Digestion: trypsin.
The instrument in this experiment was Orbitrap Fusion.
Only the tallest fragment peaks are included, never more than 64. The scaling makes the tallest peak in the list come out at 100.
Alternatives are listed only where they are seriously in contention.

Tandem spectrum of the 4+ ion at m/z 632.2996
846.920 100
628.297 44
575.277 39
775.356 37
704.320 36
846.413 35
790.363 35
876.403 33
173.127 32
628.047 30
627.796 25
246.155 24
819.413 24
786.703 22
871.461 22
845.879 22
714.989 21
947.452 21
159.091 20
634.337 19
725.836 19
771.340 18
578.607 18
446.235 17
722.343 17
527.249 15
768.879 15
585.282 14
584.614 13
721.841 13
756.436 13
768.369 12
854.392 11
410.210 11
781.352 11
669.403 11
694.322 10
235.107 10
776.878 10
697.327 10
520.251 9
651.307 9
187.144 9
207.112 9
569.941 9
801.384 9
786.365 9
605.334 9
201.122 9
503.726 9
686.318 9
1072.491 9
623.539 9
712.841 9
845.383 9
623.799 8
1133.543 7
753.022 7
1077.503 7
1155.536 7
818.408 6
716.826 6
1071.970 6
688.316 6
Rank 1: SREFLWQEGHTAHATAEEAEAR, probability 99%
Modified residues: none
Mass error: +0.4 ppm
Bond coverage: 14 of 21
Measured neutral mass: 2525.169 Da
Stretches of unproven order: S1-E3, L5-W6, Q7-E8, H10-T11, A19-E20, A21-R22
Fragment annotation:
846.920 100 ?
628.297 44 precursor-17^4 isotope
575.277 39 y5
775.356 37 y7
704.320 36 y6
846.413 35 ?
790.363 35 b13^2
876.403 33 y8
173.127 32 ?
628.047 30 precursor-17^4
627.796 25 precursor-18^4
246.155 24 y2
819.413 24 b6
786.703 22 ?
871.461 22 ?
845.879 22 y16-17^2
714.989 21 ?
947.452 21 y9
159.091 20 imm(W)
634.337 19 ?
725.836 19 y14^2
771.340 18 ?
578.607 18 ?
446.235 17 y4
722.343 17 b12^2 isotope
527.249 15 b13^3
768.879 15 ?
585.282 14 ?
584.614 13 b15^3
721.841 13 b12^2
756.436 13 ?
768.369 12 ?
854.392 11 y16^2
410.210 11 b6^2
781.352 11 y15-18^2
669.403 11 ?
694.322 10 b18^3
235.107 10 ?
776.878 10 ?
697.327 10 y13^2
520.251 9 b4
651.307 9 b17^3
187.144 9 ?
207.112 9 ?
569.941 9 ?
801.384 9 ?
786.365 9 ?
605.334 9 ?
201.122 9 ?
503.726 9 ?
686.318 9 b11^2
1072.491 9 ?
623.539 9 ?
712.841 9 b12-18^2
845.383 9 y16-18^2
623.799 8 ?
1133.543 7 b9
753.022 7 ?
1077.503 7 y19^2
1155.536 7 y11
818.408 6 ?
716.826 6 y14-18^2
1071.970 6 ?
688.316 6 y13-18^2